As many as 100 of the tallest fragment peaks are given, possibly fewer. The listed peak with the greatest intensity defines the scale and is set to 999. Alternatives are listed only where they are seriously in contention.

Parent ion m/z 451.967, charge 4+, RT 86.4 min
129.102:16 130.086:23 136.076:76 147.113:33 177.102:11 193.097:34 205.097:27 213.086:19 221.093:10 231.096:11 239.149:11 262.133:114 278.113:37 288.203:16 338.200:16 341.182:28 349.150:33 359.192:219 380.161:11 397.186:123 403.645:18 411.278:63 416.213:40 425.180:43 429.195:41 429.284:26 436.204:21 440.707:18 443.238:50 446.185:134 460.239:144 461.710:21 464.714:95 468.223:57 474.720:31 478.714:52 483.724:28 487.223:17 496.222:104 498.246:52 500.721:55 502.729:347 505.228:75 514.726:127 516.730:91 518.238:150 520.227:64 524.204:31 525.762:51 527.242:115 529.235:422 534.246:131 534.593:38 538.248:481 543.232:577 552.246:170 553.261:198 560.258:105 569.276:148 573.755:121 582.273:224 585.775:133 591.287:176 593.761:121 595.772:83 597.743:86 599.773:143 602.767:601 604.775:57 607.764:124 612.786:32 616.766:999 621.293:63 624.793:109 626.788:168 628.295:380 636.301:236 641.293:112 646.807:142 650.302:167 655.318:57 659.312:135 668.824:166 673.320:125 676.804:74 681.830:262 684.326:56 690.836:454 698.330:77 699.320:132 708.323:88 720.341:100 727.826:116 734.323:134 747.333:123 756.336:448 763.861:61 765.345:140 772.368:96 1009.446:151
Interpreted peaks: 129.10 -> y1-H2O, 130.09 -> y1-NH3, 136.08 -> imm. Y, 147.11 -> y1, 177.10 -> a2, 205.10 -> b2, 341.18 -> y3-H2O, 359.19 -> y3, 397.19 -> a4, 425.18 -> b4, 460.24 -> y4, 468.22 -> a5, 496.22 -> b5, 591.29 -> y11++, 646.81 -> y12-NH3++, 655.32 -> y12++, 681.83 -> y13-H2O++, 690.84 -> y13++, 763.86 -> y14-NH3++, 772.37 -> y14++
Proposed peptides: {"FGGYAQSGLLAEITPDK with a calcium ion in place of two protons (+37.947 Da); the site is not settled": 0.90}
Source protein: Maltose/maltodextrin-binding periplasmic protein (malE, P0AEX9) | Location: 93-109

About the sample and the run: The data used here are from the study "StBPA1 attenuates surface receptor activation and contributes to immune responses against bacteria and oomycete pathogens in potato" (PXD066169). Sample: Solanum tuberosum. Sample details: material: recombinant protein (GST-StBPA) in vitro kinase reaction; treatment: MBP-StBAK1 kinase domain. Proteins were digested with trypsin. The peptides were measured on Q Exactive.